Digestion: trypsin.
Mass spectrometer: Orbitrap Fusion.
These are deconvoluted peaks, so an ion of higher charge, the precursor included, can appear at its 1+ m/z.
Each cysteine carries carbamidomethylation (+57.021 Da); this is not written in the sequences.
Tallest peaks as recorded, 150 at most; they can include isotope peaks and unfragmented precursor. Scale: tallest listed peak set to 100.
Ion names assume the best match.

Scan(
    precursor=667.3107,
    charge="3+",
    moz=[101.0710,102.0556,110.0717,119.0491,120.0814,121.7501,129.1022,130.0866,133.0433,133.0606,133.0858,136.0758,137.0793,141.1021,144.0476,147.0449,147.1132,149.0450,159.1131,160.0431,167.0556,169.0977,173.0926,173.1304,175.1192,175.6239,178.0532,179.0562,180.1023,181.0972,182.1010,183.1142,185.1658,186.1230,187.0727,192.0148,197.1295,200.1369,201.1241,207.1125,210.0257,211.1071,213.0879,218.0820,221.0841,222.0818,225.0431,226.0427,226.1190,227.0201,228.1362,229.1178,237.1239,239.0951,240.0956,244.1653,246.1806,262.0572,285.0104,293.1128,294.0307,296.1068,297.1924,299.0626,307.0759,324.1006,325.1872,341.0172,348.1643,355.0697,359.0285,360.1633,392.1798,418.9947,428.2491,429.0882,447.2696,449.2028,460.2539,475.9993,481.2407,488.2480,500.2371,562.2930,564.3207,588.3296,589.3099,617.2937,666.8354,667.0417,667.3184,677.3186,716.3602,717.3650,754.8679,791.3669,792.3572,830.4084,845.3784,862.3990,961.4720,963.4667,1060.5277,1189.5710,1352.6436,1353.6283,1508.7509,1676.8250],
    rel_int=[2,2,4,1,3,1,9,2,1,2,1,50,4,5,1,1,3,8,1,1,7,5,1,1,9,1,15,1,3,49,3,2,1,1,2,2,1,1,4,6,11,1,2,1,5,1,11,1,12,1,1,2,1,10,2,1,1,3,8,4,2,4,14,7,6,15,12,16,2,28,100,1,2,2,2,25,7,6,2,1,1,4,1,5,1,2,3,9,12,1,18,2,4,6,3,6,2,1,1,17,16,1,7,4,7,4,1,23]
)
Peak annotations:
mz,ion
175.1192,y_1+
447.2696,y_4+
562.2930,y_5+
677.3186,y_6+
791.3669,y_7+
862.3990,y_8+
961.4720,y_9+
481.2407,y_9++
1060.5277,y_10+
1189.5710,y_11+
1352.6436,y_12+
1508.7509,y_14+
754.8679,y_14++
1676.8250,y_16+
324.1006,b_2+
845.3784,y_8-NH3+
717.3650,y_13-H2O++
830.4084,y_16-NH3++
296.1068,a_2+
226.1190,internal PAG
228.1362,internal AGV
325.1872,internal PAGV
392.1798,internal VYE
449.2028,internal GVYE
488.2480,internal PAGVY
617.2937,internal PAGVYE
102.0556,imm(E)
133.0433,imm(C(cam))
136.0758,imm(Y)
137.0793,imm(Y) M+1
Match: YCPAGVYEVVANDDGSKR - firm
Chemical formula: C85H130N24O30S
Calculated mass: 1998.9105 Da
Precursor error: -0.1 ppm
Cleavages seen: 12 of 17
Precursor neutral mass: 1998.910 Da
Residues the ladder does not order: Y1-C2, P3-A4, G5-V6, G15-K17